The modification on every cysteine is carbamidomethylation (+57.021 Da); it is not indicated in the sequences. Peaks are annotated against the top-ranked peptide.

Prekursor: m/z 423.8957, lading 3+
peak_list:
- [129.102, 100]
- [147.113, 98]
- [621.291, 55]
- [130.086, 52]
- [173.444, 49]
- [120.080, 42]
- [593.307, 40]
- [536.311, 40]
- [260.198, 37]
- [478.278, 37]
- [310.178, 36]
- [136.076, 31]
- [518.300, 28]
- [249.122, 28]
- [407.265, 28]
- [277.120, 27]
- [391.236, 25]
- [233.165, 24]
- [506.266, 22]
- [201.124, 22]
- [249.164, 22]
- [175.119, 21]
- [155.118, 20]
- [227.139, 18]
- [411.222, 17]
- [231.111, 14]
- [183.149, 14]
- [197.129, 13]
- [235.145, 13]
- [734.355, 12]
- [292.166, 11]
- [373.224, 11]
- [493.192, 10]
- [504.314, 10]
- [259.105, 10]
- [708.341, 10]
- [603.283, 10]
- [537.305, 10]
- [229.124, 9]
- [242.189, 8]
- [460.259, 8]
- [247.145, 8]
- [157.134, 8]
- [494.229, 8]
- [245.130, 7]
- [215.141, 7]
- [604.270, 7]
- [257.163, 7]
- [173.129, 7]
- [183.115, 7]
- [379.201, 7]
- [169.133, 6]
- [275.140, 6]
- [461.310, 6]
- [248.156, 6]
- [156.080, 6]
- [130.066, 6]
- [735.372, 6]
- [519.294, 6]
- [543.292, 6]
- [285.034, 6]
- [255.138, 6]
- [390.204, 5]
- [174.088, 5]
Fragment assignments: 147.113 [y1]; 260.198 [y2]; 407.265 [y3]; 536.311 [y4]; 292.166 [b2]; 391.236 [b3]; 506.266 [b4]; 621.291 [b5]; 129.102 [y1-H2O]; 130.086 [y1-NH3]; 242.189 [y2-H2O]; 518.300 [y4-H2O]; 275.140 [b2-NH3]; 373.224 [b3-H2O]; 603.283 [b5-H2O]; 604.270 [b5-NH3]; 249.122 [EF-CO internal]; 277.120 [EF internal]; 390.204 [IEF internal]; 493.192 [YVDD internal]; 120.080 [F immonium]; 136.076 [Y immonium]
Sequences that fit:
1. KYVDDIEFIK (almost certain, 99%)
Modifications: none
Molecular formula: C60H92N12O18
Calculated mass: 1268.6653 Da
Precursor mass error: +0.0 ppm
Cleavages seen: 8 of 9
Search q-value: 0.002
Protein match: Peptide chain release factor 1 (prfA, Q8R5W0)
Location: 61-70
Taxon: Fusobacterium nucleatum
Order not fixed by the main ion series: K1-Y2

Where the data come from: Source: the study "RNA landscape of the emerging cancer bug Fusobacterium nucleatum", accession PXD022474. The biological source of the sample is Fusobacterium nucleatum subsp. nucleatum ATCC 23726. Experimental condition: strain: ATCC 23726. The protein sample was treated with trypsin for digestion. Setup: Orbitrap Fusion, HCD.